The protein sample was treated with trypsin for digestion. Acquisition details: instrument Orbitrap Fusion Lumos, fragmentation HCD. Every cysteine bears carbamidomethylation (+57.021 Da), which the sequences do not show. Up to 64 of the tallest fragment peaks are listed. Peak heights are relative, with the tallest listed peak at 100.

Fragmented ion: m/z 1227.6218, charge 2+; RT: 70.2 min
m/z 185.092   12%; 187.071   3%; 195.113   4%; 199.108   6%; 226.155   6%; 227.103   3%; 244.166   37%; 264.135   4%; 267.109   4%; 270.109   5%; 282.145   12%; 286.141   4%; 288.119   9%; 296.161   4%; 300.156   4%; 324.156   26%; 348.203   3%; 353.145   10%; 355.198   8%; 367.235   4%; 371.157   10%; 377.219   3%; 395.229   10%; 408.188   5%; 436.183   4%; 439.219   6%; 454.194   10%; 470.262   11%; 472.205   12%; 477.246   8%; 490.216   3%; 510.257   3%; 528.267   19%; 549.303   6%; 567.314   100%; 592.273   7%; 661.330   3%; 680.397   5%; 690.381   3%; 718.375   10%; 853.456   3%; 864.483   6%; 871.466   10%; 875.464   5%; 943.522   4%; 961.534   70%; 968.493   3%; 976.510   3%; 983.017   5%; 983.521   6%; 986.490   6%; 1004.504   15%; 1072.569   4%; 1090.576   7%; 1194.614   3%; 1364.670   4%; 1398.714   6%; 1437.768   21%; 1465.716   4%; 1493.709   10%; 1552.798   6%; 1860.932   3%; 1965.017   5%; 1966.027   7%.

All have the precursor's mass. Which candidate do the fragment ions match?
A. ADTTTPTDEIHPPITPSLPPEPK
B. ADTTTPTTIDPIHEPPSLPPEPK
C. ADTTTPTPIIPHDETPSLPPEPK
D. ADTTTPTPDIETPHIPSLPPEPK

Candidate B. Matched b and y ions by option: 10 for A, 16 for B, 10 for C and 10 for D.

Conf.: 99%
Assigned peaks: 185.092: PS internal; 187.071: b2; 195.113: PP internal; 199.108: TP internal; 226.155: y2-H2O; 227.103: EP internal; 244.166: y2; 264.135: PPS-H2O internal; 267.109: HE internal; 270.109: b3-H2O; 282.145: PPS internal; 288.119: b3; 300.156: TTP internal; 324.156: EPP internal; 348.203: PIH internal; 355.198: y3-H2O; 371.157: b4-H2O; 395.229: PPSL internal; 470.262: y4; 472.205: b5-H2O; 477.246: PIHE internal; 490.216: b5; 528.267: PTTID internal; 549.303: y5-H2O; 567.314: y5; 680.397: y6; 864.483: y8; 875.464: y16-NH3++; 943.522: y9-H2O; 961.534: y9; 983.017: y18++; 983.521: y18++ 13C; 1072.569: y10-H2O; 1090.576: y10; 1364.670: b13; 1437.768: y13; 1465.716: a14; 1493.709: b14; 1552.798: y14; 1965.017: y18; 1966.027: y18 13C